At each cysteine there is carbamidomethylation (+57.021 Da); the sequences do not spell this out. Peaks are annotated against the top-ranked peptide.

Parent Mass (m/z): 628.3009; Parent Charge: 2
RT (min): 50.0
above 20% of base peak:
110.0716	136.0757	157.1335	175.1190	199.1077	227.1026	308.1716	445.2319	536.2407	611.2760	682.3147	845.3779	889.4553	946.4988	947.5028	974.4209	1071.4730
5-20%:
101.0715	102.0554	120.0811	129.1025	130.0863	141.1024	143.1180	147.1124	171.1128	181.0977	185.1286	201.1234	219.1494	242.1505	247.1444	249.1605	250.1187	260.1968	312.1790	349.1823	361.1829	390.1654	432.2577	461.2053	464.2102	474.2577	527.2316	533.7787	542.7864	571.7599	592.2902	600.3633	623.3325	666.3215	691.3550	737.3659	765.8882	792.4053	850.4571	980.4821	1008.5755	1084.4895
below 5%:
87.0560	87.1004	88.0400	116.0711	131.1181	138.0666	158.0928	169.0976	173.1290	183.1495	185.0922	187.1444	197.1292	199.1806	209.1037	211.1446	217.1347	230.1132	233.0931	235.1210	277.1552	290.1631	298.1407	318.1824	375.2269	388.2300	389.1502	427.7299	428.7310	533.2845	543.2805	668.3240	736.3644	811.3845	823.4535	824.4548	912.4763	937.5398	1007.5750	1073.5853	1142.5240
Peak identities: 175.1190: y(1) +R, 349.1823: y(3) +SS, 464.2102: y(4) +D, 611.2760: y(5) +F, 682.3147: y(6) +A, 845.3779: y(7) +Y, 974.4209: y(8) +E, 1071.4730: y(9) +P, 536.2407: y(9)^2, 571.7599: y(10)^2 +A, 185.1286: b(2) +IA, 158.0928: y(1)-17, 527.2316: y(9)-18^2, 157.1335: a(2), 298.1407: internal-APE, 390.1654: internal-PEY, 461.2053: internal-APEY, 88.0400: immonium D, 102.0554: immonium E, 120.0811: immonium F, 136.0757: immonium Y
Possible identities: {"IAPEYAFDSSR": "very high"}
PTMs: none
Chemical formula: C56H82N14O19
Theoretical neutral mass: 1254.5881 Da
Matched intensity: 34%
Cleavages seen: 9 of 10
Residues whose order the peaks leave open: none

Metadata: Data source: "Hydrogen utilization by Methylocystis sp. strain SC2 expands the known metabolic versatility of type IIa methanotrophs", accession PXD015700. organism=Methylocystis hydrogenophila. The study tests whether the type IIa methanotroph Methylocystis sp. strain SC2 can use hydrogen together with methane to raise biomass and protein yield. Cultures were grown at different CH4/O2 ratios with or without added H2, and their proteomes were compared by label-free proteomics. Proteins were proteolysed with trypsin. Run on Q Exactive.